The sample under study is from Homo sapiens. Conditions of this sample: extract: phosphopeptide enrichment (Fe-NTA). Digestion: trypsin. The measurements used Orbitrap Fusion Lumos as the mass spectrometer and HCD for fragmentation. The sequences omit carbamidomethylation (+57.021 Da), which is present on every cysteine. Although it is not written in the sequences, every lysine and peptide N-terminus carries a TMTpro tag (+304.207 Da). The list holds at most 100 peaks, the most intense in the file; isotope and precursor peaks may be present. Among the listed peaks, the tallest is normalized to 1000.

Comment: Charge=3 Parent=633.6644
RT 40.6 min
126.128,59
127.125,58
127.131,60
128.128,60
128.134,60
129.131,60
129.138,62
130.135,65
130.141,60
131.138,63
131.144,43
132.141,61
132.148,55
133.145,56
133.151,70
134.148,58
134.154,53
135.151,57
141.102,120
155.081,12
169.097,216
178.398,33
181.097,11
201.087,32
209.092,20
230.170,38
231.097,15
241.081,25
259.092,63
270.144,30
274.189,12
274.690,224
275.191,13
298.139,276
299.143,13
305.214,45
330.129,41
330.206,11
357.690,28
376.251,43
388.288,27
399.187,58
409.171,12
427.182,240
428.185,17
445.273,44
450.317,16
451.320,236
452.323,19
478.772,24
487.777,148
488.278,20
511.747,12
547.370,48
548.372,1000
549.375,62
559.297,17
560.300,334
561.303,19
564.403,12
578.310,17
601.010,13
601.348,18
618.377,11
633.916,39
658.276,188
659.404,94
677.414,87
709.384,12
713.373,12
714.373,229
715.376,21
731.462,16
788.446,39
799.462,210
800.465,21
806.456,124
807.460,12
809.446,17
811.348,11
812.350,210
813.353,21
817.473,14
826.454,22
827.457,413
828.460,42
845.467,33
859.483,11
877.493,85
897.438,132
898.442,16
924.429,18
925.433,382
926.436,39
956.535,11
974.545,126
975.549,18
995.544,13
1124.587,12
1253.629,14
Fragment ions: y1 +K = 451.320 | y2 +P = 548.372 | y2^2 = 274.690 | y3 +E = 677.414 | y4 +E = 806.456 | y5 +A = 877.493 | y6 +P = 974.545 | y6^2 = 487.777 | b1 +A = 376.251 | b3 +S[Phospho]D = 658.276 | b5 +PG = 812.350 | b6 +L = 925.433 | y3-H2O = 659.404 | y3-H2O^2 = 330.206 | y4-H2O = 788.446 | y5-H2O = 859.483 | y6-H2O = 956.535 | y6-H2O^2 = 478.772 | y11-H3PO4^2 = 713.373 | b2-H3PO4 = 445.273 | b3-H3PO4 = 560.300 | b5-H3PO4 = 714.373 | b6-H3PO4 = 827.457 | b8-H3PO4 = 995.544 | b9-H3PO4 = 1124.587 | b10-H3PO4 = 1253.629 | a6 = 897.438 | PA-CO internal = 141.102 | PG internal = 155.081 | PA internal = 169.097 | AE internal = 201.087 | EE-CO internal = 231.097 | EE-H2O internal = 241.081 | EE internal = 259.092 | PAE internal = 298.139 | AEE internal = 330.129 | PAEE internal = 427.182 | tag ion = 305.214 | reporter = 126.128 | reporter = 127.125 | reporter = 127.131 | reporter = 128.128 | reporter = 128.134 | reporter = 129.131 | reporter = 129.138 | reporter = 130.135 | reporter = 130.141 | reporter = 131.138 | reporter = 131.144 | reporter = 132.141 | reporter = 132.148 | reporter = 133.145 | reporter = 133.151 | reporter = 134.148 | reporter = 134.154 | reporter = 135.151 | y2^2 M+1 = 275.191 | PAE internal M+1 = 299.143 | PAEE internal M+1 = 428.185 | y1 M+1 = 452.323 | y6^2 M+1 = 488.278 | y2 M+1 = 549.375 | b3-H3PO4 M+1 = 561.303 | b5-H3PO4 M+1 = 715.376 | y4 M+1 = 807.460 | b5 M+1 = 813.353 | b6-H3PO4 M+1 = 828.460 | a6 M+1 = 898.442 | b6 M+1 = 926.436 | y6 M+1 = 975.549
Candidates, best first: {"AS[Phospho]DPGLPAEEPK": "high"}
Modifications: phosphorylation on S2
Matched intensity: 89%
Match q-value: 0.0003
Source protein: Multifunctional protein CAD (CAD, P27708)
Organism: Homo sapiens
Order taken from the database: S2-D3, P4-G5